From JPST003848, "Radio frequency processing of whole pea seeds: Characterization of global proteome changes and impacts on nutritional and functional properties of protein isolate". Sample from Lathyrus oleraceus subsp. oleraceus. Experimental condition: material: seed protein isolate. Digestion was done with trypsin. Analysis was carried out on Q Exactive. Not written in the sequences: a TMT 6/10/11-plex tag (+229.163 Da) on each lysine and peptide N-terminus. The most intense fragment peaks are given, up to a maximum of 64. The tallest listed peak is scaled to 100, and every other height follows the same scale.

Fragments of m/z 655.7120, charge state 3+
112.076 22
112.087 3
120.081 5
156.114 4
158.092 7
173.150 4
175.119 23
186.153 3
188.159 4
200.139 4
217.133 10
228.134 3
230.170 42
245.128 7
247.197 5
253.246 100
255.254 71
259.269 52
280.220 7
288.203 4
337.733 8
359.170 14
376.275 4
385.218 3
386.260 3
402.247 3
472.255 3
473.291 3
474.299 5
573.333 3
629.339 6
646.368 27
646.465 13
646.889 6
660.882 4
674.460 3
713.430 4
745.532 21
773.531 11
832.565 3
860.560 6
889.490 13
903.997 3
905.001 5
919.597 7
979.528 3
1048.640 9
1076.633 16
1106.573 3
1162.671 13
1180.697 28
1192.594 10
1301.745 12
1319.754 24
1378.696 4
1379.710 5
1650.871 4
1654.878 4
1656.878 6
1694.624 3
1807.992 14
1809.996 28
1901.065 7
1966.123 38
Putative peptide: KSVSSRSEPFNLR 0.99
Mods: only the fixed ones
Calculated monoisotopic mass: 1964.1209 Da
Explained intensity: 34%
Protein match: Cupin type-1 domain-containing protein (KIW84_050650, A0A9D5AEW2)
Observed mass: 1964.114 Da
Order not fixed by the main ion series: R6-E8, P9-F10
Ion assignments:
112.076 22 ?
112.087 3 R-NH3 immonium
120.081 5 F immonium
156.114 4 ?
158.092 7 y1-NH3
173.150 4 ?
175.119 23 y1
186.153 3 ?
188.159 4 ?
200.139 4 ?
217.133 10 ?
228.134 3 ?
230.170 42 tag ion
245.128 7 ?
247.197 5 ?
253.246 100 ?
255.254 71 ?
259.269 52 ?
280.220 7 ?
288.203 4 y2
337.733 8 b2++
359.170 14 int PFN
376.275 4 ?
385.218 3 y3-NH3
386.260 3 ?
402.247 3 y3
472.255 3 int PFNL
473.291 3 ?
474.299 5 b5++
573.333 3 ?
629.339 6 y5-NH3
646.368 27 y5
646.465 13 a2
646.889 6 ?
660.882 4 ?
674.460 3 b2
713.430 4 ?
745.532 21 a3
773.531 11 b3
832.565 3 a4
860.560 6 b4
889.490 13 ?
903.997 3 ?
905.001 5 ?
919.597 7 ?
979.528 3 ?
1048.640 9 ?
1076.633 16 ?
1106.573 3 ?
1162.671 13 ?
1180.697 28 ?
1192.594 10 y10
1301.745 12 b8-H2O
1319.754 24 b8
1378.696 4 y12
1379.710 5 y12 M+1
1650.871 4 ?
1654.878 4 ?
1656.878 6 ?
1694.624 3 ?
1807.992 14 ?
1809.996 28 ?
1901.065 7 ?
1966.123 38 ?